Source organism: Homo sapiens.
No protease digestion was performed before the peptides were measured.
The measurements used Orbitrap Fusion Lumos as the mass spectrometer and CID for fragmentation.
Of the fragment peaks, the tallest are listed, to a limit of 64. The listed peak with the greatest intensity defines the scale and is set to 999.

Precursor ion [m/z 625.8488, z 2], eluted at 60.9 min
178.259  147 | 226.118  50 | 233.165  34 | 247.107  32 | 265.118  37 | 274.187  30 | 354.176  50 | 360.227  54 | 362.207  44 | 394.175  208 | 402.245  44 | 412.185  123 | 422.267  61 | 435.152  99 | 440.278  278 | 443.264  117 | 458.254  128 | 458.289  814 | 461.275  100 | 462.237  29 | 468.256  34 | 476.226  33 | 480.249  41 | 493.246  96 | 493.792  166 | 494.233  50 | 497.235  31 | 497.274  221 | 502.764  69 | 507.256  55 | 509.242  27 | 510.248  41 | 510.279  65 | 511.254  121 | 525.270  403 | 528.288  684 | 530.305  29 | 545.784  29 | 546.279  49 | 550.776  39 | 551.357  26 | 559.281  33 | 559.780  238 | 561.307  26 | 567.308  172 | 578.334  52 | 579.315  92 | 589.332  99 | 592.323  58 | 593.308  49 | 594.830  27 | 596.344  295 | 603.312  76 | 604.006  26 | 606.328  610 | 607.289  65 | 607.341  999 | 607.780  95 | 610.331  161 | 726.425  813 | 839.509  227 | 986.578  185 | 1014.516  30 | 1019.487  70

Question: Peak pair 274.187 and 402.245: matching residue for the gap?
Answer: The interval measures 128.058 and matches glutamine (Q), residue mass 128.059.

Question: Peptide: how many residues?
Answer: A total of 10 residues.

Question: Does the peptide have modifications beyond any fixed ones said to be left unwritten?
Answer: No.

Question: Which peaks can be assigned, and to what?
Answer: 247.107 (b2-H2O), 265.118 (b2), 274.187 (y2), 354.176 (int. PQQ), 360.227 (int. FIV), 362.207 (int. TFI), 394.175 (b3-H2O), 402.245 (y3), 412.185 (b3), 461.275 (int. TFIV), 493.792 (y8^2+), 497.274 (a4), 507.256 (b4-H2O), 510.279 (int. PQQR), 525.270 (b4), 530.305 (y4), 567.308 (b9^2+), 606.328 (b5-H2O), 610.331 (y5-NH3), 726.425 (y6), 839.509 (y7), 986.578 (y8)

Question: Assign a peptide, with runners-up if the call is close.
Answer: YTFIVPQQRV
Assignment confidence: confident, 99%

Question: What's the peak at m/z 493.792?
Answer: The annotation at m/z 493.792 is y8^2+, which stands for the last 8 residues (FIVPQQRV), charge 2+.